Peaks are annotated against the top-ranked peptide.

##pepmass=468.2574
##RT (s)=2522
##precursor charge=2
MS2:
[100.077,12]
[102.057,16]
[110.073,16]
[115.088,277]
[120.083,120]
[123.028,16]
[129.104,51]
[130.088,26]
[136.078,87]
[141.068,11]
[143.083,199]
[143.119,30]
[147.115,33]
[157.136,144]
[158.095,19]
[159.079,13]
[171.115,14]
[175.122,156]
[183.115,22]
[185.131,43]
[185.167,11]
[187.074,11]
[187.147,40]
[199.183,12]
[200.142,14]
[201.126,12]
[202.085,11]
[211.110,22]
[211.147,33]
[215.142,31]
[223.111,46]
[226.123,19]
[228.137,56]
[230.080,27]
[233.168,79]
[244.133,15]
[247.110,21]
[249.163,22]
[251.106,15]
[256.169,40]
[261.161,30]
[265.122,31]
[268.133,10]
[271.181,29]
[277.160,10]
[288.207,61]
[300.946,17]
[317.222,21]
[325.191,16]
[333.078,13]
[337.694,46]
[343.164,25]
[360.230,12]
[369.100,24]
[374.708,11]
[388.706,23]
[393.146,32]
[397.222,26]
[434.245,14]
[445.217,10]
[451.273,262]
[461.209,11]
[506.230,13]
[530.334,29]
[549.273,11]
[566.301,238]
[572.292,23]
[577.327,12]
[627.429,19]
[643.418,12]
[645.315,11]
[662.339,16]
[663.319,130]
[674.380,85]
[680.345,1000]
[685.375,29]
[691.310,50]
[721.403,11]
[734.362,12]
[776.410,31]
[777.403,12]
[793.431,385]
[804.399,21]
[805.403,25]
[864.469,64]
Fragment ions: 175.122 (y1); 288.207 (y2); 451.273 (y3); 566.301 (y4); 680.345 (y5); 793.431 (y6); 397.222 (y6 2+); 864.469 (y7); 143.083 (b2); 256.169 (b3); 158.095 (y1-NH3); 271.181 (y2-NH3); 434.245 (y3-NH3); 549.273 (y4-NH3); 662.339 (y5-H2O); 663.319 (y5-NH3); 776.410 (y6-NH3); 388.706 (y6-NH3 2+); 115.088 (a2); 157.136 (internal-AI-CO); 185.131 (internal-AI); 200.142 (internal-IN-CO); 202.085 (internal-ND-CO); 228.137 (internal-IN); 230.080 (internal-ND); 249.163 (internal-YL-CO); 277.160 (internal-YL); 343.164 (internal-IND); 393.146 (internal-NDY); 506.230 (internal-INDY); 136.078 (immonium Y)
Call: AAINDYLR (very high, 99%)
Mods: none
Elemental formula: C41H66N12O13
Calculated monoisotopic mass: 934.4872 Da
Mass error: +13.9 ppm
Bonds covered: 7 of 7
Precursor neutral mass: 934.500 Da
Order taken from the database: none

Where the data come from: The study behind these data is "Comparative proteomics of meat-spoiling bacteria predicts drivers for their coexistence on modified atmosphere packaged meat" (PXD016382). The sample: material: bacterial cells; medium: meat simulation medium; time: exponential growth phase. The peptides result from digestion with trypsin. Instrument: Q Exactive HF-X, HCD.